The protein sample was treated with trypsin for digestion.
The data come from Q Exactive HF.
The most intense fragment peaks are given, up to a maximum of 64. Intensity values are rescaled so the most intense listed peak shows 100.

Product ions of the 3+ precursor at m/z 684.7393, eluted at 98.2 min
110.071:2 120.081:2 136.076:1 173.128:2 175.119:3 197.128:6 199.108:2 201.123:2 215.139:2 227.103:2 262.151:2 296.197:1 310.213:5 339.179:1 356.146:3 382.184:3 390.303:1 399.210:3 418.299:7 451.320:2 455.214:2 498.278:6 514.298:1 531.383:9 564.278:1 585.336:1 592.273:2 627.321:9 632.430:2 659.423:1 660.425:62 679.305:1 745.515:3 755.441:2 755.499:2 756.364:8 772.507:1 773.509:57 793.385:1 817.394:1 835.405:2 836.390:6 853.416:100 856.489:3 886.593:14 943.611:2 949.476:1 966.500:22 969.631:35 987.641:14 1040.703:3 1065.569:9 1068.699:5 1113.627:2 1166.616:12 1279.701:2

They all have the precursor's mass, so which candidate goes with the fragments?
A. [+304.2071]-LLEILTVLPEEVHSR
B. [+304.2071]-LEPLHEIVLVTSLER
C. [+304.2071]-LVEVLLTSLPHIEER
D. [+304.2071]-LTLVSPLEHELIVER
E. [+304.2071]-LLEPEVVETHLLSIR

Choice A, [+304.2071]-LLEILTVLPEEVHSR. The b and y ion matches total 17 for A, 2 for B, 2 for C, 3 for D and 4 for E.

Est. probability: 0.99
Identified fragments:
immonium H 110.071
TV-CO internal 173.128
y1 175.119
LT-H2O internal 197.128
PE-CO internal 199.108
TV internal 201.123
LT internal 215.139
PE internal 227.103
y2 262.151
VLP internal 310.213
PEE internal 356.146
y3-NH3 382.184
a1 390.303
y3 399.210
b1 418.299
PEEV internal 455.214
y4 498.278
b2 531.383
PEEVH internal 592.273
y5 627.321
a3 632.430
b3 660.425
PEEVHS internal 679.305
a4 745.515
b4-H2O 755.499
y6 756.364
b4 773.509
y7-H2O 835.405
y7-NH3 836.390
y7 853.416
b5 886.593
y8-NH3 949.476
y8 966.500
b6-H2O 969.631
b6 987.641
y9 1065.569
b7-H2O 1068.699
y10 1166.616
y11 1279.701